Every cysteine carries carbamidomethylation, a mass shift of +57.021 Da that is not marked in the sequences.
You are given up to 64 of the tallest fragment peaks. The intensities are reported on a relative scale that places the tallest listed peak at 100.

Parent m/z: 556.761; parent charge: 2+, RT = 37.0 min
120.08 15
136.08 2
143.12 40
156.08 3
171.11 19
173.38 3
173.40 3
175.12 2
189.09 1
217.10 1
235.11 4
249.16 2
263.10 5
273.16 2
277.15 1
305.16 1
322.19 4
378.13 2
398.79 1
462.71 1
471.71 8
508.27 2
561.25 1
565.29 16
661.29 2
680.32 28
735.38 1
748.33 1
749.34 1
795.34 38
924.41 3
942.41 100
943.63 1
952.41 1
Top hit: AVFDDGWFR - 99%
Modified residues: none; Molecular formula: C53H69N13O14; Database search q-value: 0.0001; From protein: Long-chain-fatty-acid--CoA ligase (lcfB1, A0A0D8FUR8); Position in protein: 422-430; Taxon: Ferrimicrobium acidiphilum; Neutral mass: 1111.507 Da; Order taken from the database: A1-V2
Fragment annotation:
120.08  immonium F
143.12  a2
171.11  b2
175.12  y1
235.11  internal FD-CO
263.10  internal FD
305.16  y2-NH3
322.19  y2
378.13  internal FDD
462.71  y7-H2O(2+)
471.71  y7(2+)
508.27  y3
565.29  y4
680.32  y5
795.34  y6
924.41  y7-H2O
942.41  y7

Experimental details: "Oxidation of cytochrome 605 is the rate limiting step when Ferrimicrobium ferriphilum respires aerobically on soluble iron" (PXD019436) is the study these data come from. The analysed material came from Ferrimicrobium acidiphilum DSM 19497. Experimental condition: run type: fraction series; strain: DSM 19497; material: cells; fraction: basic reverse phase fraction 11. The enzyme used for digestion was trypsin. Instrument = Orbitrap Fusion; fragmentation = HCD.